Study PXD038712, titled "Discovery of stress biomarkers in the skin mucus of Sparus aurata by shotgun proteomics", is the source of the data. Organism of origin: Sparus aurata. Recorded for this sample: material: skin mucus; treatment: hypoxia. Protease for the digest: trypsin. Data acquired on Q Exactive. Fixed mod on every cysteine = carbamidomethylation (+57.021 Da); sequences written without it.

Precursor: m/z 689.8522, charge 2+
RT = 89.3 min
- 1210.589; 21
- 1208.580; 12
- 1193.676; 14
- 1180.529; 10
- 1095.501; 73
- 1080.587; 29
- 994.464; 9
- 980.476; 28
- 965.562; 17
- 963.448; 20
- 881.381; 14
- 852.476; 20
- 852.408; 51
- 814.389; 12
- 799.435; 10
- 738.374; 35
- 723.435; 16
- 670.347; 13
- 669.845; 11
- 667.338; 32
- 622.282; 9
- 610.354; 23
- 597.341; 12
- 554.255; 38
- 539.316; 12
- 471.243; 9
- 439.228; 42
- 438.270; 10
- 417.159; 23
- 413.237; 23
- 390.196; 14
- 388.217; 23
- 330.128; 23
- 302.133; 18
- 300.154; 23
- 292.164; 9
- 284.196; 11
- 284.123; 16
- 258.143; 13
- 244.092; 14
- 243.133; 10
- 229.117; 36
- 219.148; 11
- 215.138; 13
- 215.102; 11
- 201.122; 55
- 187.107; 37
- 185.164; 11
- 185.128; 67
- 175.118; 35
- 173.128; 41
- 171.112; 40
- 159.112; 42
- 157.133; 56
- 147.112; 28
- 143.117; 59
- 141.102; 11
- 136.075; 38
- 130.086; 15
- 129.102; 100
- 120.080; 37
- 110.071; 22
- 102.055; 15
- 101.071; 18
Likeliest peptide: GLIDQNALDTYR, 0.99
Elemental formula: C59H95N17O21; Calculated mass: 1377.6888 Da; Error: +0.7 ppm; Backbone bonds with an ion: 8 of 11; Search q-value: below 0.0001; From protein: Plectin b (LOC115567390, A0A671WSJ2); Position in protein: 4249-4260; Species: Sparus aurata; Precursor neutral mass: 1377.690 Da
Peak annotations:
- 1210.589; 21 (?)
- 1208.580; 12 (y10+)
- 1193.676; 14 (?)
- 1180.529; 10 (?)
- 1095.501; 73 (y9+)
- 1080.587; 29 (?)
- 994.464; 9 (?)
- 980.476; 28 (y8+)
- 965.562; 17 (?)
- 963.448; 20 (y8-NH3+)
- 881.381; 14 (?)
- 852.476; 20 (?)
- 852.408; 51 (?)
- 814.389; 12 (?)
- 799.435; 10 (?)
- 738.374; 35 (y6+)
- 723.435; 16 (?)
- 670.347; 13 (?)
- 669.845; 11 (?)
- 667.338; 32 (y5+)
- 622.282; 9 (?)
- 610.354; 23 (?)
- 597.341; 12 (?)
- 554.255; 38 (y4+)
- 539.316; 12 (?)
- 471.243; 9 (?)
- 439.228; 42 (y3+)
- 438.270; 10 (?)
- 417.159; 23 (?)
- 413.237; 23 (?)
- 390.196; 14 (?)
- 388.217; 23 (?)
- 330.128; 23 (?)
- 302.133; 18 (?)
- 300.154; 23 (int(ALD))
- 292.164; 9 (?)
- 284.196; 11 (b3+)
- 284.123; 16 (?)
- 258.143; 13 (?)
- 244.092; 14 (?)
- 243.133; 10 (?)
- 229.117; 36 (?)
- 219.148; 11 (?)
- 215.138; 13 (?)
- 215.102; 11 (?)
- 201.122; 55 (?)
- 187.107; 37 (?)
- 185.164; 11 (?)
- 185.128; 67 (?)
- 175.118; 35 (y1+)
- 173.128; 41 (?)
- 171.112; 40 (b2+)
- 159.112; 42 (?)
- 157.133; 56 (?)
- 147.112; 28 (?)
- 143.117; 59 (a2+)
- 141.102; 11 (?)
- 136.075; 38 (Imm-Y)
- 130.086; 15 (?)
- 129.102; 100 (?)
- 120.080; 37 (?)
- 110.071; 22 (?)
- 102.055; 15 (?)
- 101.071; 18 (Imm-Q)
Likely also present: LALDIEIATYKK (2+, m/z 689.40): y1+ 147.112, b2+ 185.128, b4+ 413.237, y3+ 438.270, y4+ 539.316, y5+ 610.354, y6+ 723.435, y7+ 852.476, y8+ 965.562, y9+ 1080.587, y10+ 1193.676